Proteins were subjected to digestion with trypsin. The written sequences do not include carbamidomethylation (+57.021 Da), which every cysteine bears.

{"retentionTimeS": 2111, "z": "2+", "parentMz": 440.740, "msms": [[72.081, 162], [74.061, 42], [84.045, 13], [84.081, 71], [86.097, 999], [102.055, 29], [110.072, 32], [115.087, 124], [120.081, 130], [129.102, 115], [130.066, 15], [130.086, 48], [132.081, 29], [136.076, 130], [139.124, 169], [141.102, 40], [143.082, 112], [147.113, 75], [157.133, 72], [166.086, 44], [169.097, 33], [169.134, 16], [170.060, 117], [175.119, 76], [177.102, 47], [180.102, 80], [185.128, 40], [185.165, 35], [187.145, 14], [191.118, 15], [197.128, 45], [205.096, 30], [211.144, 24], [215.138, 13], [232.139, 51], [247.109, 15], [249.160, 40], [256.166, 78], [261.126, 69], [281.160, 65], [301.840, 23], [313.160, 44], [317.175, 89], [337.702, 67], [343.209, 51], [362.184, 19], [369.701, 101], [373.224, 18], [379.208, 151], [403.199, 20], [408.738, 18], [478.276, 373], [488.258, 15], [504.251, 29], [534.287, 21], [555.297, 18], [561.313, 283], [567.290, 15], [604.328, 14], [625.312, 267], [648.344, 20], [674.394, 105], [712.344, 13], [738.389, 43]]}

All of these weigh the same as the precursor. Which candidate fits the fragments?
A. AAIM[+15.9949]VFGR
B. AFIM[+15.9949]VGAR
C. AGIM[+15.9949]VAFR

Answer: A
Count the b and y ions that match: 11 for A, 1 for B and 2 for C.

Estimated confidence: 99%
Fragment matches:
86.10 Imm-L/I
478.28 y4
561.31 y5-CH4SO
625.31 y5
72.08 Imm-V
379.21 y3
120.08 Imm-F
115.09 a2
143.08 b2
674.39 y6-CH4SO
369.70 y6^2
256.17 b3
175.12 y1
157.13 int. AI-CO
261.13 int. IM[+15.9949]
337.70 y6-CH4SO^2
281.16 y5-CH4SO^2
232.14 y2
177.10 int. FG-CO
313.16 y5^2
738.39 y6
185.13 int. AI
205.10 int. FG
403.20 b4
362.18 y3-NH3
408.74 prec-CH4SO^2
247.11 int. M[+15.9949]V